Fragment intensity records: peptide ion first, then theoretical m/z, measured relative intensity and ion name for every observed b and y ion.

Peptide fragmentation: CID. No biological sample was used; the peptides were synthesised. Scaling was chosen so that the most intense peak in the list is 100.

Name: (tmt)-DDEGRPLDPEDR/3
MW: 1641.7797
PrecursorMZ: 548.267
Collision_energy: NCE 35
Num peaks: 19
175.1190 6 y(1)
290.1459 13 y(2)
345.1971 3 b(1)
401.6983 13 b(5)(2+)
421.2061 1 y(7)(2+)
460.2241 17 b(2)
506.7667 1 b(7)(2+)
516.2413 65 y(4)
527.7675 26 y(9)(2+)
564.2802 100 b(8)(2+)
589.2667 13 b(3)
592.2888 12 y(10)(2+)
631.2682 1 y(5)
646.2881 1 b(4)
649.8022 3 y(11)(2+)
677.3278 26 b(10)(2+)
734.8413 23 b(11)(2+)
744.3522 2 y(6)
841.4050 6 y(7)

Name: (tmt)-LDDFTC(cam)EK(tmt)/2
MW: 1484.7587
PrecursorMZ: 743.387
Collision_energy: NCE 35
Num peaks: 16
343.2543 11 b(1)
376.2757 15 y(1)
457.2362 2 y(5)(2+)
458.2812 43 b(2)
505.3183 7 y(2)
572.2631 4 y(7)(2+)
573.3082 100 b(3)
665.3490 17 y(3)
720.3766 8 b(4)
766.3967 11 y(4)
821.4243 7 b(5)
913.4651 93 y(5)
981.4549 3 b(6)
1028.4921 45 y(6)
1110.4974 16 b(7)
1143.5189 20 y(7)

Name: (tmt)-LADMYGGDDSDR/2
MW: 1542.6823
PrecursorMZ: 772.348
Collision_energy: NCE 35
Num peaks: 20
343.2543 15 b(1)
377.1779 40 y(3)
414.2914 11 b(2)
492.2049 44 y(4)
529.3184 100 b(3)
607.2318 1 y(5)
660.3588 17 b(4)
664.2533 4 y(6)
721.2747 11 y(7)
823.4221 19 b(5)
880.4436 10 b(6)
884.3381 11 y(8)
937.4651 4 b(7)
1015.3785 89 y(9)
1052.4921 55 b(8)
1130.4055 12 y(10)
1167.5189 52 b(9)
1201.4426 20 y(11)
1254.5510 3 b(10)
1369.5779 32 b(11)

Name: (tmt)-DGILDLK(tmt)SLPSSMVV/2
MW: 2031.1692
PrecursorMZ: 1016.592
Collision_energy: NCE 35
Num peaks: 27
345.1971 10 b(1)
402.2186 7 b(2)
515.3027 17 b(3)
607.3815 16 b(7)(2+)
619.3120 11 y(6)
628.3867 18 b(4)
645.3887 2 y(10)(2+)
650.8975 24 b(8)(2+)
707.4395 43 b(9)(2+)
732.3961 2 y(7)
743.4137 69 b(5)
755.9659 9 b(10)(2+)
799.4819 18 b(11)(2+)
819.4280 2 y(8)
842.9979 43 b(12)(2+)
844.4969 3 y(14)(2+)
856.4977 7 b(6)
908.5182 100 b(13)(2+)
958.0524 81 b(14)(2+)
1176.6859 8 y(9)
1213.7556 11 b(7)
1289.7700 38 y(10)
1300.7877 9 b(8)
1404.7970 7 y(11)
1413.8717 29 b(9)
1517.8810 6 y(12)
1687.9866 10 y(14)